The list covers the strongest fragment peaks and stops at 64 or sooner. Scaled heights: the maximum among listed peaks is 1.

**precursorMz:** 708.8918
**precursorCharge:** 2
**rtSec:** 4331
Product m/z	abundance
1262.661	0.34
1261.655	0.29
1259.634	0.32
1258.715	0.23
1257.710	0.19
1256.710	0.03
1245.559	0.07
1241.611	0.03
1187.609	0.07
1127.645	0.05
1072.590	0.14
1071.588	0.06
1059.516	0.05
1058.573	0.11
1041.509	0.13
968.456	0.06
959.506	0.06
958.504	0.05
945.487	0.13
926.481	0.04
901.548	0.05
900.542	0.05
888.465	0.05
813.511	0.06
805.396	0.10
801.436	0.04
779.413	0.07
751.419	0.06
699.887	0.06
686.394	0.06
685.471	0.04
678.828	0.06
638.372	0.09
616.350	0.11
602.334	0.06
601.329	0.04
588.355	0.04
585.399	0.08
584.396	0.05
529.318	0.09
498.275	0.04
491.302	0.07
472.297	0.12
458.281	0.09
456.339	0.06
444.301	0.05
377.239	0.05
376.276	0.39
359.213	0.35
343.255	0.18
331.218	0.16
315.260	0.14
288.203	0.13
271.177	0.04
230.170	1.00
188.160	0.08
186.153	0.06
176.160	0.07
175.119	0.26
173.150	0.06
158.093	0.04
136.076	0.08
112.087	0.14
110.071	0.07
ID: (+229.16)-ELGSYFDK(+229.16) 0.99
PTMs: a TMT 6/10/11-plex tag on the N-terminus and a TMT 6/10/11-plex tag on K8
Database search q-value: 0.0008
Measured neutral mass: 1415.769 Da
Termini: one end was not made by the enzyme
Residues whose order the peaks leave open: none
Explained peaks:
376.276 → y1
491.302 → y2
638.372 → y3
801.436 → y4
888.465 → y5
945.487 → y6
1058.573 → y7
359.213 → b1
472.297 → b2
529.318 → b3
616.350 → b4
779.413 → b5
926.481 → b6
1041.509 → b7
331.218 → a1
444.301 → a2
588.355 → a4
751.419 → a5
699.887 → precursor-H2O++
136.076 → imm(Y)
230.170 → cleaved tag

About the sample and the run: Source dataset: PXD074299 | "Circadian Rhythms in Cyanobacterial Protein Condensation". The analysed material came from Synechococcus elongatus PCC 7942 = FACHB-805. The sample: strain: PCC 7942; time: dawn; extract: soluble supernatant fraction. For digestion, trypsin was used. Mass spectrometer Orbitrap Fusion Lumos, fragmentation HCD.